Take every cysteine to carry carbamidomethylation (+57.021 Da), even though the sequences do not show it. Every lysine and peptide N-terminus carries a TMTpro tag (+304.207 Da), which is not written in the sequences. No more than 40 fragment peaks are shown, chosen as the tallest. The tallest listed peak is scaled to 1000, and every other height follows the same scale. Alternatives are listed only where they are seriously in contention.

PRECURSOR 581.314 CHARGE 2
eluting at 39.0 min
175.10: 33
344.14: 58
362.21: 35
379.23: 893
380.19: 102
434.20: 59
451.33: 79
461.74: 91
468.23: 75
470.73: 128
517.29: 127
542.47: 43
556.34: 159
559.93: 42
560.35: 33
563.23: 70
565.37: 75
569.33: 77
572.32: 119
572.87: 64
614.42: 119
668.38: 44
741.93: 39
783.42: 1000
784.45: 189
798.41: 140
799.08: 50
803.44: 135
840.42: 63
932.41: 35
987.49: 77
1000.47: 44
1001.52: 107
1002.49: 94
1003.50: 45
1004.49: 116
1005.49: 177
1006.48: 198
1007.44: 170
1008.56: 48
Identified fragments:
m/z 175.10: y1
m/z 379.23: y3
m/z 468.23: b1
m/z 569.33: b2
m/z 668.38: b3
m/z 783.42: b4
m/z 840.42: b5
m/z 987.49: b6
m/z 362.21: y3-NH3
m/z 572.32: parent-H2O++
m/z 380.19: y3 isotope
m/z 784.45: b4 isotope
Interpretation: YTVDGFR
Posterior probability: 99%
Monoisotopic mass: 1160.6151 Da; Matched intensity: 52%; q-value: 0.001; Measured neutral mass: 1160.613 Da; Stretches of unproven order: none

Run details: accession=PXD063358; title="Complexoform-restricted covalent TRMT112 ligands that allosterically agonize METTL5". The sample was taken from Homo sapiens. Conditions of this sample: strain: Ramos; material: cells; extract: streptavidin enrichment of probe-labelled proteins (protein-directed ABPP); method: TMT multiplex, MS3, Orbitrap; multiplexed conditions: DMSO or competitors FWG-1A, FWG-1B, FWG-2A, FWG-2B (50 µM, 3 h) followed by alkyne probes FWG-3A, FWG-3B, FWG-4A, FWG-4B (10 µM, 1 h); fraction: 07. The proteins underwent trypsin digestion. Frag. method: CID. Fragment masses are of low resolution, good to about 0.5 m/z.